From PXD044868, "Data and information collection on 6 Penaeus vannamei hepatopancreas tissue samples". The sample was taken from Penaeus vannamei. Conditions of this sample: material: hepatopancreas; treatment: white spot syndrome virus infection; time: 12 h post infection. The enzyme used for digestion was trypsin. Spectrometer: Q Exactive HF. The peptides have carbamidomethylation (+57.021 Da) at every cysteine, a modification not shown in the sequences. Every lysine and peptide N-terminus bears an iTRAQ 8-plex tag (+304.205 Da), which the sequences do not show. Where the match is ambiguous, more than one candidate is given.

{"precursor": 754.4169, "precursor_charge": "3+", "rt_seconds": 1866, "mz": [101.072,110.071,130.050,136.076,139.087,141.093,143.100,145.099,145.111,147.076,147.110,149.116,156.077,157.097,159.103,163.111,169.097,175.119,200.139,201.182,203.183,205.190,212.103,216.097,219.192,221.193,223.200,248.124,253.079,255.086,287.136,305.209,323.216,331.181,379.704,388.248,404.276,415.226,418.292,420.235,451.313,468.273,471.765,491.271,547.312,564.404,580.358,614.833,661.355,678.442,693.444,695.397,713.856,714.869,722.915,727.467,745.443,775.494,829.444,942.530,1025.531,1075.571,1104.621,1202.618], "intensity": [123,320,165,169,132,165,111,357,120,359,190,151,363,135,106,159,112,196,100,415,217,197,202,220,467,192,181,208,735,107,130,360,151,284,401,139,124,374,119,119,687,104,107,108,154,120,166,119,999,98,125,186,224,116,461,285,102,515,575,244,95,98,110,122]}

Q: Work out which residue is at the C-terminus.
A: K, that is, lysine.

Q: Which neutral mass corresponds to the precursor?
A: 2260.229 Da = 3 × (m/z − 1.00728).

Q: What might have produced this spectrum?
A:
1. GNANPAISQAEEPNIK (prob. 99%)

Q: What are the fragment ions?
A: 101.07 immonium Q, 287.14 int SQA, 388.25 y4 2+, 451.31 y1, 547.31 b3, 564.40 y2, 661.36 b4, 678.44 y3, 775.49 y4, 829.44 b6, 942.53 b7, 1104.62 y7

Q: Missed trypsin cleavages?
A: None present.

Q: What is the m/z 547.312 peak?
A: It is b3 at m/z 547.312: the first 3 residues (GNA), charge 1+.

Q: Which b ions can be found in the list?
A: b3, b4, b6 and b7.

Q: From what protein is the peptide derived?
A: Calcium-activated chloride channel regulator-1-like protein (A0A7U3TPT3), residues 308 to 323.